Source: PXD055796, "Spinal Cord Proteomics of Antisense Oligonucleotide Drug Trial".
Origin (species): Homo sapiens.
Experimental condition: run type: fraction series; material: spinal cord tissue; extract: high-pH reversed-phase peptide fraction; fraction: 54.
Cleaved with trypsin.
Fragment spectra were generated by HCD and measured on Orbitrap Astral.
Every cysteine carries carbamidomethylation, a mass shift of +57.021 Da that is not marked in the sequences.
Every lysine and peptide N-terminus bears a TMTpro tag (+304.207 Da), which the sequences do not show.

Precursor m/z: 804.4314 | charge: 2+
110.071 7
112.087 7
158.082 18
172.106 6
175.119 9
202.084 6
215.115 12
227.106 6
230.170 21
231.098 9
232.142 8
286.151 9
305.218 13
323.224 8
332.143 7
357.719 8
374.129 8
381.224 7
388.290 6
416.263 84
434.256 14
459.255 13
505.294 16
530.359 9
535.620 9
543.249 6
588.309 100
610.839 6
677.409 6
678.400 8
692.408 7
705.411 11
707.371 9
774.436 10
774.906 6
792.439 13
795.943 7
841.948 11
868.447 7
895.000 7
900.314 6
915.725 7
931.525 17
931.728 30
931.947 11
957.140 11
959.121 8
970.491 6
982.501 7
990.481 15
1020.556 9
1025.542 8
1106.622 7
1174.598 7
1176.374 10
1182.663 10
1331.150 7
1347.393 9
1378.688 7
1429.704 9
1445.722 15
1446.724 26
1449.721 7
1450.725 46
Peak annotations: 112.087 (imm. R-NH3) | 175.119 (y1) | 215.115 (y2-NH3) | 232.142 (y2) | 286.151 (y3-NH3) | 416.263 (y4) | 434.256 (b1) | 505.294 (b2) | 588.309 (y6) | 705.411 (b4) | 774.436 (b5-H2O) | 792.439 (b5) | 990.481 (y10) | 1020.556 (b7) | 1174.598 (y12)
Proposed peptides:
1) EALSSLDGDLAGR (confidence 0.99)
Molecular formula: C61[13C]7H115N17[15N]2O25
Monoisotopic mass: 1606.8487 Da
Mass error: -0.3 ppm
Cleavages seen: 9 of 12
From protein: Creatine kinase B-type (CKB, P12277)
Species: Homo sapiens
Peptide ends: one end was not made by the enzyme
Order not shown by the fragments: L6-D7, G8-D9, L10-A11